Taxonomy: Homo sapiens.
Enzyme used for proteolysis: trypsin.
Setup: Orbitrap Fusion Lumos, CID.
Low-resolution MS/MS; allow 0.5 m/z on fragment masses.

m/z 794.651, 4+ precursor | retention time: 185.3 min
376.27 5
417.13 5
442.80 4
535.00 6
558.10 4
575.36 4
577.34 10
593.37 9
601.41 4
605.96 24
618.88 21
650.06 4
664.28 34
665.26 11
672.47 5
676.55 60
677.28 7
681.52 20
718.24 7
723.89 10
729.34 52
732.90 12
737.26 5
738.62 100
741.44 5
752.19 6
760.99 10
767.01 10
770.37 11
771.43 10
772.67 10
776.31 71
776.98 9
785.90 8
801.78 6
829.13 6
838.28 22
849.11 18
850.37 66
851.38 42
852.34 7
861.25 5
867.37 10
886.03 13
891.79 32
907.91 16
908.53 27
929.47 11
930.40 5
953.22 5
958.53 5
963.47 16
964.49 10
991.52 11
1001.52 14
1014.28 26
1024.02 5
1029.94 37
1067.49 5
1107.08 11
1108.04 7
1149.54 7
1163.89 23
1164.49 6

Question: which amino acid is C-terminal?
R (arginine).

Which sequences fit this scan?
[+229.1629]-VLQAQEC[+57.0215]GHLHVVNPDWLWSC[+57.0215]LER 99%

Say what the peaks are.
417.13 (y3), 575.36 (y8++), 577.34 (y4), 605.96 (b14+++), 664.28 (y5), 665.26 (y5 isotope), 676.55 (b16+++), 681.52 (y10++), 738.62 (b17+++ or y11++), 776.31 (b18+++), 838.28 (b19+++), 850.37 (y6), 851.38 (y6 isotope), 867.37 (b20+++), 907.91 (b14++), 963.47 (y7), 964.49 (y7 isotope), 1001.52 (b23+++), 1014.28 (b16++), 1107.08 (b17++), 1149.54 (y8), 1163.89 (b18++)

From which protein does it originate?
RNA polymerase II subunit A C-terminal domain phosphatase (CTDP1, Q9Y5B0), residues 694 to 717.

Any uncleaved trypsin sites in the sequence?
None were missed.